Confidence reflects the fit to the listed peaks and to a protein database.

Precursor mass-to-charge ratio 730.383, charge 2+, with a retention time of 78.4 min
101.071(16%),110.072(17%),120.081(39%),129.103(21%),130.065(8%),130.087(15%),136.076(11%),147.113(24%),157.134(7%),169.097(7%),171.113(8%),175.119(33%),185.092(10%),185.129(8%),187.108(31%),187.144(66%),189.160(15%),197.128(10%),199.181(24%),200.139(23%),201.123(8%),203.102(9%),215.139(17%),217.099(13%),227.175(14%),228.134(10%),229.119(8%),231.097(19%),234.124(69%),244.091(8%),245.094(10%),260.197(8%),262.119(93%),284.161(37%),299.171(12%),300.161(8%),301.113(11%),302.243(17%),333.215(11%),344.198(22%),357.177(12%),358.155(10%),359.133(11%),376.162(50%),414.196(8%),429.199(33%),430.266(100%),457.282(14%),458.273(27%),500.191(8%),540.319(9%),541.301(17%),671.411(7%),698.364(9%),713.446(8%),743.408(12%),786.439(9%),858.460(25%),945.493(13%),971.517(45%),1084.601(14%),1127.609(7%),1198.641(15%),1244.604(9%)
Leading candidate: NFNIGQDIQPK[Carboxymethyl]K
Probability correct: 0.75
Also possible: anything else (confidence 0.25)
Labelled peaks:
* 430.266 = y3
* 262.119 = b2
* 234.124 = a2
* 376.162 = b3
* 971.517 = y8
* 120.081 = immonium F
* 284.161 = internal PK[Carboxymethyl]
* 147.113 = y1
* 200.139 = internal NI-28
* 129.103 = y1-18
* 541.301 = y4-17
* 101.071 = immonium Q
* 130.087 = y1-17
* 1198.641 = y10
* 1084.601 = y9
* 357.177 = internal QDI
* 299.171 = internal IGQ
* 359.133 = b3-17
* 301.113 = internal GQD
* 333.215 = y2
* 228.134 = internal NI
* 245.094 = b2-17
* 358.155 = b3-18
* 786.439 = y6
* 244.091 = internal QD
* 171.113 = internal IG
* 201.123 = internal DI-28
* 414.196 = internal IGQD
* 229.119 = internal DI
* 671.411 = y5

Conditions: The study's record names Caenorhabditis elegans and Homo sapiens. The sample was digested using trypsin. MS instrument: Q Exactive HF | fragmentation: HCD.